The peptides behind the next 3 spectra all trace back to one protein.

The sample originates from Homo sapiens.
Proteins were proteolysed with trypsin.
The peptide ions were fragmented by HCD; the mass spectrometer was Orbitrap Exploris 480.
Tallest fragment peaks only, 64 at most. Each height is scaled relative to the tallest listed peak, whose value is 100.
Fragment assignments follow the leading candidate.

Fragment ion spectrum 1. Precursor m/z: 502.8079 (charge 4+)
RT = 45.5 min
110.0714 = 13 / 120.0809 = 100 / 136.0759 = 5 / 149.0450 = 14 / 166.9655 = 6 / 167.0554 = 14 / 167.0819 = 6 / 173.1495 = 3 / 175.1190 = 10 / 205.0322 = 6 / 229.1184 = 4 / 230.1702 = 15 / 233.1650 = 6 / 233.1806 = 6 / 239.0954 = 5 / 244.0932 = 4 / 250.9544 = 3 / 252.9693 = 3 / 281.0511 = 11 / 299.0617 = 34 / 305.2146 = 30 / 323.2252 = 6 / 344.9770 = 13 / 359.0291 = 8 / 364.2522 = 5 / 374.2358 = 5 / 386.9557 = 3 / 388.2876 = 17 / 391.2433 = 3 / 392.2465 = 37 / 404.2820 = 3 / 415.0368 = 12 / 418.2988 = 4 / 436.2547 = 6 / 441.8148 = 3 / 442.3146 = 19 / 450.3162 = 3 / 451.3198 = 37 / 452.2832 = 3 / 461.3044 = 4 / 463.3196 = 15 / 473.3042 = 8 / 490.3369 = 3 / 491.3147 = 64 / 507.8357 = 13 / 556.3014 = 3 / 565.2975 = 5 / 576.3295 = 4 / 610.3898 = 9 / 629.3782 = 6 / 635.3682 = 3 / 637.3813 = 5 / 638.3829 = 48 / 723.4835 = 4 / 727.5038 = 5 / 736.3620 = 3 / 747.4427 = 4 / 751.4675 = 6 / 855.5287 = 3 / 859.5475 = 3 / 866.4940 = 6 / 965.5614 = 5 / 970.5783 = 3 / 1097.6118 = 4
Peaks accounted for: 451.3198 y1, 442.3146 y2++, 507.8357 y3++, 629.3782 y5++, 392.2465 b1, 491.3147 b2, 638.3829 b3, 751.4675 b4, 866.4940 b5, 473.3042 b2-H2O, 364.2522 a1, 463.3196 a2, 610.3898 a3, 229.1184 internal-LD, 244.0932 internal-DQ, 120.0809 immonium F, 305.2146 cleaved tag
Likeliest peptide: (tmtpro)-SVFLDQMK(tmtpro)K(tmtpro) (99%)

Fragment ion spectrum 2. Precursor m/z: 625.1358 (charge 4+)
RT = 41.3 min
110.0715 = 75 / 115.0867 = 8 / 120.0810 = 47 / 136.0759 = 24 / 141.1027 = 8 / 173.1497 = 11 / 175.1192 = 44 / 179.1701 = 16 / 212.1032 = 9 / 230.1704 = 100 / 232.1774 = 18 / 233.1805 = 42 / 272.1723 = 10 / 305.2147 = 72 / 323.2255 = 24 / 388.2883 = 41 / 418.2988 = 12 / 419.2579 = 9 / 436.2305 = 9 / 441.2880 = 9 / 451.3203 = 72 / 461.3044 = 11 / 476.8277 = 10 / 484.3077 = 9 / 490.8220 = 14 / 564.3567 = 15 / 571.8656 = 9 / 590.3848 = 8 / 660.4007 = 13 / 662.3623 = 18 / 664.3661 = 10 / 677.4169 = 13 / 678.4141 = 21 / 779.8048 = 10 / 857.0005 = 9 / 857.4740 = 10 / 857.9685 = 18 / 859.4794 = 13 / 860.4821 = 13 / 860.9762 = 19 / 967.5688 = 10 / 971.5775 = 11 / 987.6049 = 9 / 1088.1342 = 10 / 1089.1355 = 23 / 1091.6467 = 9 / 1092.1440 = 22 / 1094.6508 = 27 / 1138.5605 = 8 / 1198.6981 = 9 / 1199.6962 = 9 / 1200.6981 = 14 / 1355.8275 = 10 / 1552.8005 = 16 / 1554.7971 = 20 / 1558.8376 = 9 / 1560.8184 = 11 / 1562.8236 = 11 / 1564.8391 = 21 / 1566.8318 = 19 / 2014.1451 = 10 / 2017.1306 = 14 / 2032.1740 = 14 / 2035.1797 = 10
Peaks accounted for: 451.3203 y1, 571.8656 y4++, 441.2880 b3++, 490.8220 b4++, 564.3567 b5++, 1355.8275 b7, 678.4141 b7++, 120.0810 immonium F, 305.2147 cleaved tag
Likeliest peptide: (tmtpro)-GK(tmtpro)SVFLDQMK(tmtpro)K(tmtpro) (99%)

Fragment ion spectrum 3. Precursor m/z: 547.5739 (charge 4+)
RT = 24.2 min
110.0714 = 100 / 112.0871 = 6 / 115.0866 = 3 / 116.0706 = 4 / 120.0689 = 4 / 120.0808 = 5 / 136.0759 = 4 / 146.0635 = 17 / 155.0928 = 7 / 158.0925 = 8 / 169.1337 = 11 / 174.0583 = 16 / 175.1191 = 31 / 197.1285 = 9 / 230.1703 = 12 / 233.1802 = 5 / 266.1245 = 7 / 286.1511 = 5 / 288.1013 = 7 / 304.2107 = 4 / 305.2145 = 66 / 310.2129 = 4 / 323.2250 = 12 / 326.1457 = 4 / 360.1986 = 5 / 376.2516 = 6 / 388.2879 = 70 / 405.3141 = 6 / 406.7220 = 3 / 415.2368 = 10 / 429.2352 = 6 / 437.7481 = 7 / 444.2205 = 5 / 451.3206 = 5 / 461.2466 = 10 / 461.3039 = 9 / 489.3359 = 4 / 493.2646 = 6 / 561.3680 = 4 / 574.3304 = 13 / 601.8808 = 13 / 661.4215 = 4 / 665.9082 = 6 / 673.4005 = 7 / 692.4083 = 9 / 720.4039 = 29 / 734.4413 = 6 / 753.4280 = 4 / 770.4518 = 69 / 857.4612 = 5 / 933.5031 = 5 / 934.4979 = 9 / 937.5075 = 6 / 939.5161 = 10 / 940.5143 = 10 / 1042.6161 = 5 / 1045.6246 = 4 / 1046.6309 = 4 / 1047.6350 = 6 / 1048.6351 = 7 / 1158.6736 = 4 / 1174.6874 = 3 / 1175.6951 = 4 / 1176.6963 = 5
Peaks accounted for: 175.1191 y1, 360.1986 y3, 461.2466 y4, 574.3304 y5, 673.4005 y6, 770.4518 y7, 601.8808 y8++, 665.9082 y9++, 734.4413 y10++, 174.0583 b1, 288.1013 b2, 720.4039 b3, 857.4612 b4, 429.2352 b4++, 493.2646 b5++, 158.0925 y1-NH3, 286.1511 y2-NH3, 444.2205 y4-NH3, 753.4280 y7-NH3, 146.0635 a1, 692.4083 a3, 169.1337 internal-PV-CO, 197.1285 internal-PV, 266.1245 internal-HQ, 310.2129 internal-PVL, 561.3680 internal-QK(tmtpro), 110.0714 immonium H, 112.0871 immonium R-NH3, 305.2145 cleaved tag
Likeliest peptide: (ac)-MNK(tmtpro)HQK(tmtpro)PVLTGQR (99%)

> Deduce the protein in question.
eIF5-mimic protein 1 (BZW2, Q9Y6E2).

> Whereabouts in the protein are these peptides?
MNKHQKPVLTGQR (1-13), GKSVFLDQMKK (390-400), SVFLDQMKK (392-400).

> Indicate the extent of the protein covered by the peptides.
Coverage = 24/419 residues = 6%.